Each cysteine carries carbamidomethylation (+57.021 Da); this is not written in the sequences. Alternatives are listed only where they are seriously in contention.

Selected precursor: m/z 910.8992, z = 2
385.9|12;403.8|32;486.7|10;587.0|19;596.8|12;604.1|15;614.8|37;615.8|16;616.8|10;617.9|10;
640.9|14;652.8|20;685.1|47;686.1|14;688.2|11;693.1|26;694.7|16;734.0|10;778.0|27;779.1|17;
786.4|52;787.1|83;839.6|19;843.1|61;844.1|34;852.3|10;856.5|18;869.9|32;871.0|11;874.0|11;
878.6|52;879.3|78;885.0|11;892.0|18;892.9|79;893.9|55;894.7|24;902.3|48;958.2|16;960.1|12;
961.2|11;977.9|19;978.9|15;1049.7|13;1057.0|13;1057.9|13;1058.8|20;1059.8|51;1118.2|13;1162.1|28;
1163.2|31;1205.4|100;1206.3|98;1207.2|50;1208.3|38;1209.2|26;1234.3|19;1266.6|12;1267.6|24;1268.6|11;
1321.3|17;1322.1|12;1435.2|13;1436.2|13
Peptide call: M[+15.9949]THNSFEDGTPTWGPK
Probability correct: 0.99
Formula: C79H113N21O27S
Cleavages seen: 8 of 15
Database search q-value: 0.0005
Neutral mass: 1819.784 Da
Residues the ladder does not order: M1-T2, G9-T10, P11-K16
Identified fragments: 385.9 is b3, 587.0 is b5, 617.9 is y11^2, 685.1 is y6, 686.1 is y6 M+1, 734.0 is b6, 787.1 is y14^2, 843.1 is y8, 844.1 is y8 M+1, 958.2 is y9, 960.1 is b8-H2O, 1118.2 is b10-H2O, 1234.3 is y11, 1321.3 is y12, 1322.1 is y12 M+1, 1435.2 is y13, 1436.2 is y13 M+1

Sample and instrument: Proteins were subjected to digestion with trypsin. Dissociation method: CID. Fragment m/z values are accurate only to about 0.5.